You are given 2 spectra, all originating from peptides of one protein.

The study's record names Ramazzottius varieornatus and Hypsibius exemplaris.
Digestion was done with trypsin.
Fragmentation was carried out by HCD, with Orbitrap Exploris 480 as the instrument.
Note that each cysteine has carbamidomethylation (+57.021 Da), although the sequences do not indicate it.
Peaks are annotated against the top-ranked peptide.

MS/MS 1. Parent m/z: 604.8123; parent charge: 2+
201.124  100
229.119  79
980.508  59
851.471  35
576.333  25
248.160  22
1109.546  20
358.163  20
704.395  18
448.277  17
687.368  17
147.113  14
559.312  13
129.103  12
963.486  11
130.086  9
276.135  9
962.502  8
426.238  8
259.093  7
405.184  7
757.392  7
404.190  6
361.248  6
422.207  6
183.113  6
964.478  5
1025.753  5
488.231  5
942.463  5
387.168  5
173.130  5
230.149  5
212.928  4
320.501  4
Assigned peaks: 147.113: y(1) +K | 248.160: y(2) +T | 361.248: y(3) +L | 448.277: y(4) +S | 576.333: y(5) +Q | 704.395: y(6) +Q | 851.471: y(7) +F | 426.238: y(7) 2+ | 980.508: y(8) +E | 1109.546: y(9) +E | 229.119: b(2) +VE | 358.163: b(3) +E | 129.103: y(1)-H2O | 130.086: y(1)-NH3 | 230.149: y(2)-H2O | 559.312: y(5)-NH3 | 687.368: y(6)-NH3 | 962.502: y(8)-H2O | 963.486: y(8)-NH3 | 201.124: a(2) | 259.093: internal-EE | 276.135: internal-FQ
Assignment: VEEFQQSLTK
Estimated confidence: high, 99%

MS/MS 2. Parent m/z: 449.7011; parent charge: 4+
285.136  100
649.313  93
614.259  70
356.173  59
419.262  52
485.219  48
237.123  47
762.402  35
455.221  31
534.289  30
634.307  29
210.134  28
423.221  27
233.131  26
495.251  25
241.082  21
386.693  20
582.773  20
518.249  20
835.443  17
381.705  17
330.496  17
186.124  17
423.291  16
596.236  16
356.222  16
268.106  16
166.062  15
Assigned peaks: 419.262: y(4) | 210.134: y(4) 2+ | 534.289: y(5) +D | 649.313: y(6) +D | 762.402: y(7) +I | 381.705: y(7) 2+ | 455.221: y(8) 2+ +M(+15.99) | 285.136: b(2) +FH | 356.173: b(3) +A | 485.219: b(4) +E | 614.259: b(5) +E | 423.221: y(8)-CH4SO 2+ | 518.249: y(10)-H2O 2+ | 582.773: y(11)-H2O 2+ | 186.124: internal-GK
Assignment: FHAEEEGSM(+15.99)IDDSGKK
Estimated confidence: high, 99%

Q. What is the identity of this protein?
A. Phosphoglycerate kinase (BV898_05579, A0A1W0WZE4, Hypsibius exemplaris).

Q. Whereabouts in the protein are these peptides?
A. FHAEEEGSMIDDSGKK (124-139), VEEFQQSLTK (147-156).

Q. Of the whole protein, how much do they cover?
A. Together they cover 26 out of 417 residues (6%).